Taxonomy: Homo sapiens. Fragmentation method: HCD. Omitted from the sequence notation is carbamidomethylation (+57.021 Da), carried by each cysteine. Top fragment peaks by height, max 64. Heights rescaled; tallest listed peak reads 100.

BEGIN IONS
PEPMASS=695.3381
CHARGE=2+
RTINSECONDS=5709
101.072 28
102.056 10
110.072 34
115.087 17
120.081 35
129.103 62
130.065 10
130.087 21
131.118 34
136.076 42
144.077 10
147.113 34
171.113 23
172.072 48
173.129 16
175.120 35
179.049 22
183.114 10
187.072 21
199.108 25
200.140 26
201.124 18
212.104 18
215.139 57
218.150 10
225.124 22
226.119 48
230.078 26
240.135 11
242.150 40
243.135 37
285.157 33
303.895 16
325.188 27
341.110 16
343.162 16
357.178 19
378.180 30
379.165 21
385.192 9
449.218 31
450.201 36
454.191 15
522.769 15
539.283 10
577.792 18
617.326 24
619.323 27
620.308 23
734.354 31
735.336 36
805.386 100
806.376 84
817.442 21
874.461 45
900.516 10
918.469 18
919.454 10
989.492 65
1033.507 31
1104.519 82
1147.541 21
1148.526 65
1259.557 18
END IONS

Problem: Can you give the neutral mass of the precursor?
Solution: 1388.662 Da, the result of (m/z minus 1.00728) times 2.

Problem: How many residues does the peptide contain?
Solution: Length: 13 residues.

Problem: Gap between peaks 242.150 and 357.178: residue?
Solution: The residue mass of aspartate (D) is 115.027, which matches the gap of 115.028.

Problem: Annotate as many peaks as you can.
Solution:
mz,ion
101.072,Q immonium
129.103,y1-H2O
130.087,y1-NH3
147.113,y1
200.140,y2-H2O
201.124,y2-NH3
218.150,y2
225.124,b2-NH3
242.150,b2
357.178,b3
378.180,y3
449.218,y4
454.191,b4-H2O
619.323,y6
734.354,y7
805.386,y8
918.469,y9
1033.507,y10
1148.526,y11
1259.557,y12-NH3

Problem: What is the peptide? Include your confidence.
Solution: LQDN[Deamidated]IADAVACAK (almost certain, 99%)

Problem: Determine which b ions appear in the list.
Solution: b2 and b3.

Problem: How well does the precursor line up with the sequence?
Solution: The m/z calculates to 695.3376, so the error is +0.8 ppm.